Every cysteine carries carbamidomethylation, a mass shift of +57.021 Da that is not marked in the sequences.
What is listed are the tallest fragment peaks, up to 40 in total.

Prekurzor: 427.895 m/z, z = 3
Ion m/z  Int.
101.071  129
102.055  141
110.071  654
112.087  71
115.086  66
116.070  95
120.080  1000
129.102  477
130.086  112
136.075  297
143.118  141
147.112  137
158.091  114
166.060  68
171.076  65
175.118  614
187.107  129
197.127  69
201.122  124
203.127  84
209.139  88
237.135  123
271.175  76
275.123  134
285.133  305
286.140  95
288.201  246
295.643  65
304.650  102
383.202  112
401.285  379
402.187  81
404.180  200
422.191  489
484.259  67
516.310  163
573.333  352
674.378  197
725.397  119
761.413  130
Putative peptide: FHHVSTGDLLR [99%]
PTMs: none
Chemical formula: C57H88N18O16
Intensity explained: 71%
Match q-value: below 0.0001
Protein match: Adenylate kinase active site lid domain-containing protein (PTTT1_LOCUS25427, A0A8J9TN58)
Position in protein: 5-15
Organism: Phaeodactylum tricornutum
Stretches of unproven order: F1-H2
Peak labels:
110.071,immonium H
112.087,immonium R-NH3
120.080,immonium F
158.091,y1-NH3
175.118,y1
187.107,internal-VS
209.139,internal-HV-CO
237.135,internal-HV
271.175,y2-NH3
275.123,internal-HH
285.133,b2
286.140,internal-GDL
288.201,y2
295.643,b5-H2O^2
304.650,b5^2
401.285,y3
404.180,b3-H2O
422.191,b3
516.310,y4
573.333,y5
674.378,y6
761.413,y7

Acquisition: Sample organism: Phaeodactylum tricornutum. Sample conditions: material: cells. Protease for the digest: trypsin. Data acquired on Q Exactive Plus.